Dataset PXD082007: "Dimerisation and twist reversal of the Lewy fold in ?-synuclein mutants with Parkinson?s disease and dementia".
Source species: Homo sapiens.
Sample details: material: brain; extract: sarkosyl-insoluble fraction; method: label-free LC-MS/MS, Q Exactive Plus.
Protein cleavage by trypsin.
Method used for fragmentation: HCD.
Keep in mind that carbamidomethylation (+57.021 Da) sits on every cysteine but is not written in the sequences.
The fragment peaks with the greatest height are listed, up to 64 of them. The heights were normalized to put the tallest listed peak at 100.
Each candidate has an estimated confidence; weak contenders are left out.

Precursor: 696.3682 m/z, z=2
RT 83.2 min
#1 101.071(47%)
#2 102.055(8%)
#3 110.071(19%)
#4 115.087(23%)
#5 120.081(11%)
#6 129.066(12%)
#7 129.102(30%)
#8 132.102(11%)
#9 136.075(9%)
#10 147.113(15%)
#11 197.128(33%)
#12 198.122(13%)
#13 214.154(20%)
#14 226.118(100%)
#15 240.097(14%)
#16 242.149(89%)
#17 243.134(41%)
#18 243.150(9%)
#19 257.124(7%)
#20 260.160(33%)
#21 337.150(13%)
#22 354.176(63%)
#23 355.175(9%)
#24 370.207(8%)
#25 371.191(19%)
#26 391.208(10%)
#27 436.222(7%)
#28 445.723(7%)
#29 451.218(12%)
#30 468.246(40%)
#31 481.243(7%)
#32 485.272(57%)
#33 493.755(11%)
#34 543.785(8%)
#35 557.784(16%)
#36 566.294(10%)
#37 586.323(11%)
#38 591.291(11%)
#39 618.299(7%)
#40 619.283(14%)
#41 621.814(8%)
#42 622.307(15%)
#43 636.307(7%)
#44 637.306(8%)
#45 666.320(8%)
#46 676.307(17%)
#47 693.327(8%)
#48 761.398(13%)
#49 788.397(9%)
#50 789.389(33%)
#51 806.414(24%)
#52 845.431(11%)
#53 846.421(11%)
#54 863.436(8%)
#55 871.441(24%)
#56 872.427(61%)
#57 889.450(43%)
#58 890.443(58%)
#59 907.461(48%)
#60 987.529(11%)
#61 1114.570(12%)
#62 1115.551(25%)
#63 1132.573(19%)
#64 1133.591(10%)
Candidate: QLEQHGLTPQQI [secure]
Monoisotopic mass: 1390.7205 Da | Error: +1.0 ppm | Bond coverage: 8 of 11 | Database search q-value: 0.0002 | Taxon: Homo sapiens | Observed mass: 1390.722 Da | Cleavage: one end was not made by the enzyme
Peak identities:
#1 101.071(47%) (a1)
#2 102.055(8%) (E immonium)
#3 110.071(19%) (H immonium)
#4 115.087(23%) (unknown)
#5 120.081(11%) (unknown)
#6 129.066(12%) (unknown)
#7 129.102(30%) (unknown)
#8 132.102(11%) (y1)
#9 136.075(9%) (unknown)
#10 147.113(15%) (unknown)
#11 197.128(33%) (unknown)
#12 198.122(13%) (int PQ-28)
#13 214.154(20%) (a2)
#14 226.118(100%) (int PQ)
#15 240.097(14%) (unknown)
#16 242.149(89%) (b2)
#17 243.134(41%) (y2-17)
#18 243.150(9%) (unknown)
#19 257.124(7%) (int QQ)
#20 260.160(33%) (y2)
#21 337.150(13%) (unknown)
#22 354.176(63%) (int PQQ)
#23 355.175(9%) (unknown)
#24 370.207(8%) (y3-18)
#25 371.191(19%) (b3)
#26 391.208(10%) (unknown)
#27 436.222(7%) (unknown)
#28 445.723(7%) (b8-17^2+)
#29 451.218(12%) (unknown)
#30 468.246(40%) (y4-17)
#31 481.243(7%) (b4-18)
#32 485.272(57%) (y4)
#33 493.755(11%) (b9-18^2+)
#34 543.785(8%) (unknown)
#35 557.784(16%) (b10-18^2+)
#36 566.294(10%) (unknown)
#37 586.323(11%) (y5)
#38 591.291(11%) (unknown)
#39 618.299(7%) (b5-18)
#40 619.283(14%) (b5-17)
#41 621.814(8%) (b11-18^2+)
#42 622.307(15%) (b11-17^2+)
#43 636.307(7%) (b5)
#44 637.306(8%) (unknown)
#45 666.320(8%) (unknown)
#46 676.307(17%) (b6-17)
#47 693.327(8%) (b6)
#48 761.398(13%) (unknown)
#49 788.397(9%) (b7-18)
#50 789.389(33%) (b7-17)
#51 806.414(24%) (b7)
#52 845.431(11%) (unknown)
#53 846.421(11%) (unknown)
#54 863.436(8%) (unknown)
#55 871.441(24%) (unknown)
#56 872.427(61%) (unknown)
#57 889.450(43%) (b8-18)
#58 890.443(58%) (b8-17)
#59 907.461(48%) (b8)
#60 987.529(11%) (unknown)
#61 1114.570(12%) (b10-18)
#62 1115.551(25%) (b10-17)
#63 1132.573(19%) (b10)
#64 1133.591(10%) (unknown)